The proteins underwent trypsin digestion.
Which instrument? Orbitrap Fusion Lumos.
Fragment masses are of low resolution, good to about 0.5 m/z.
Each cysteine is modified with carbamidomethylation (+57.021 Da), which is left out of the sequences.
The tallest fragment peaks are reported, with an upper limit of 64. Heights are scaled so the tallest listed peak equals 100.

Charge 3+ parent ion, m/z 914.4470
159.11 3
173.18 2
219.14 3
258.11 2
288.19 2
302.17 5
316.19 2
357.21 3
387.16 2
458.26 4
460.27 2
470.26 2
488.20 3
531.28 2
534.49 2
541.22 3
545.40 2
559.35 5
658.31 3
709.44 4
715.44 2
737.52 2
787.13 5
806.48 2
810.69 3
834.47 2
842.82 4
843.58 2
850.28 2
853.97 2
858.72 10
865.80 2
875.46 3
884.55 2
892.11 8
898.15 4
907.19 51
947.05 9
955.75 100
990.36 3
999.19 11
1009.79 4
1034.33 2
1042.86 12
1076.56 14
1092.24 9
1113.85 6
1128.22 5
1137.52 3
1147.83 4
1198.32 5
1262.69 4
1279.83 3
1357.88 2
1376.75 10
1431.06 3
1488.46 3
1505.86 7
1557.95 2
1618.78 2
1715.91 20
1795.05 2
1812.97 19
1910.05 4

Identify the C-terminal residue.
Lysine, i.e. K.

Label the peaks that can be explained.
159.11 [W immonium]; 173.18 [b2]; 302.17 [b3]; 470.26 [b4-H2O]; 488.20 [b4]; 531.28 [a5]; 541.22 [b5-H2O]; 559.35 [b5]; 658.31 [b6]; 709.44 [y7]; 858.72 [y15^2]; 898.15 [y16-H2O^2]; 907.19 [y16^2]; 955.75 [y17^2]; 999.19 [y18^2]; 1042.86 [y19^2]; 1076.56 [y10]; 1092.24 [y20^2]; 1262.69 [y11]; 1376.75 [y12]; 1505.86 [y13]; 1618.78 [y14]; 1715.91 [y15]; 1812.97 [y16]; 1910.05 [y17]

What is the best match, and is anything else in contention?
TAEWAVSSPPPLENWPNRPSYASGK (prob. 99%)

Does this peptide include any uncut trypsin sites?
There are none.